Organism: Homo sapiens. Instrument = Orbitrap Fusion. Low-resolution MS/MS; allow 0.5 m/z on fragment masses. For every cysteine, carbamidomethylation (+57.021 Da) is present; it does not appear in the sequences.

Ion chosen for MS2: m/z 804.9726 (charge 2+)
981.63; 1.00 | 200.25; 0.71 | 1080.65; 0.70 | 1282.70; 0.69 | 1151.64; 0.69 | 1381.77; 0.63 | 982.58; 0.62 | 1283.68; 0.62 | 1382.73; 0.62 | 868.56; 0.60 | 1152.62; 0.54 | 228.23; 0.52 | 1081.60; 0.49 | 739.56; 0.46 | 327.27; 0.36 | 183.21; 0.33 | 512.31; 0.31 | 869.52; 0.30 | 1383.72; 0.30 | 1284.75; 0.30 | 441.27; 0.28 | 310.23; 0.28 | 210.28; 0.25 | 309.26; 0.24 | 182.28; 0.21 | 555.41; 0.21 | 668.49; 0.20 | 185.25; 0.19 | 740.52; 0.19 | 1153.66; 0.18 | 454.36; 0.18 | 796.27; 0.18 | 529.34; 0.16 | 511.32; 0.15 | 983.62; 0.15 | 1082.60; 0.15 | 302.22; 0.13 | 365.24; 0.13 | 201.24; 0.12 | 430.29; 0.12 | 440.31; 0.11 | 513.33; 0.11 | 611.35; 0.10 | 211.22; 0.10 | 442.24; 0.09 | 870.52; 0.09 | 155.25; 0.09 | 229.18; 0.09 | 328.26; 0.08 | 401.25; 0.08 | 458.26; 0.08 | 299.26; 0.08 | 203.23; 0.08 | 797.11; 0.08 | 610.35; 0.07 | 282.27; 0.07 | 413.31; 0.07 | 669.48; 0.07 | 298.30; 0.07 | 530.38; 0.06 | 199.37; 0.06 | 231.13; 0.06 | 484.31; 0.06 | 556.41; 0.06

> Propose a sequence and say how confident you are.
* QVVMAVLEALTGVLR(+10)	99%

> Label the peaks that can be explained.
[(981.63, "y_9"), (200.25, "a_2"), (1080.65, "y_10"), (1282.70, "y_12"), (1151.64, "y_11"), (1381.77, "y_13"), (982.58, "y_9 iso1"), (1283.68, "y_12 iso1"), (1382.73, "y_13 iso1"), (868.56, "y_8"), (1152.62, "y_11 iso1"), (228.23, "b_2"), (1081.60, "y_10 iso1"), (739.56, "y_7"), (327.27, "b_3"), (512.31, "b_5-NH3"), (869.52, "y_8 iso1"), (441.27, "b_4-NH3"), (310.23, "b_3-NH3"), (210.28, "b_2-H2O"), (309.26, "b_3-H2O"), (555.41, "y_5"), (668.49, "y_6"), (185.25, "y_1"), (740.52, "y_7 iso1"), (454.36, "y_4"), (796.27, "prec-H2O++"), (529.34, "b_5"), (511.32, "b_5-H2O"), (430.29, "a_4"), (440.31, "b_4-H2O"), (513.33, "b_5-NH3 iso1"), (611.35, "b_6-NH3"), (442.24, "b_4-NH3 iso1"), (458.26, "b_4"), (299.26, "a_3"), (610.35, "b_6-H2O"), (669.48, "y_6 iso1"), (298.30, "y_2"), (530.38, "b_5 iso1"), (556.41, "y_5 iso1")]

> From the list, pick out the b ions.
b2, b3, b4 and b5.

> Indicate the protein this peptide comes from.
Importin-4 (IPO4, Q8TEX9), residues 766 to 780.